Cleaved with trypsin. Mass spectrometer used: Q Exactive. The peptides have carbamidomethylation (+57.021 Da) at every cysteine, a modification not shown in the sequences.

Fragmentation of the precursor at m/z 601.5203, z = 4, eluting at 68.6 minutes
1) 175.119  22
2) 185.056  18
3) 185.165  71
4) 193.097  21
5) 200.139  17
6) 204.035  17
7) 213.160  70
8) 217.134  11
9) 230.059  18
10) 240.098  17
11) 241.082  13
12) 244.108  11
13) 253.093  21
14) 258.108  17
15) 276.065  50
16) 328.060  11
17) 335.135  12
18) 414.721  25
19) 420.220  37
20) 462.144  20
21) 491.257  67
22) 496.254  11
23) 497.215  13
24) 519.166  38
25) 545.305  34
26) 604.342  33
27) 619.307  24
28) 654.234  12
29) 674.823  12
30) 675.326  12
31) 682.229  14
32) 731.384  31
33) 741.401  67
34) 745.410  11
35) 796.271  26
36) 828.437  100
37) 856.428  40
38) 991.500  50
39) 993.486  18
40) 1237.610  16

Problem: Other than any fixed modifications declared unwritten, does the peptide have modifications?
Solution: No modification to report.

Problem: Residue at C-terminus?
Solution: Arginine (R)

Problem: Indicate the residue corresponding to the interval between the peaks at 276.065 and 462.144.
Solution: For a gap of 186.079, the match is tryptophan (W), with residue mass 186.079.

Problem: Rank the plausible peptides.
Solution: CDWGYNIQEPFHDHLAGSTR
Posterior probability: 99%

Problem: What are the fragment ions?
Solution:
y5+ 491.257
y7+ 741.401
b2+ 276.065
y8+ 856.428
b4+ 519.166
y4+ 420.220
y6+ 604.342
b6+ 796.271
y11++ 619.307
y1+ 175.119
internal HD 253.093
b3+ 462.144
y9+ 993.486
internal QE 258.108
internal QE-H2O 240.098
y11+ 1237.610
b5+ 682.229
internal PFHD 497.215
y12-H2O++ M+1 675.326
a5+ 654.234
y12-H2O++ 674.823
internal GYN 335.135
internal WG 244.108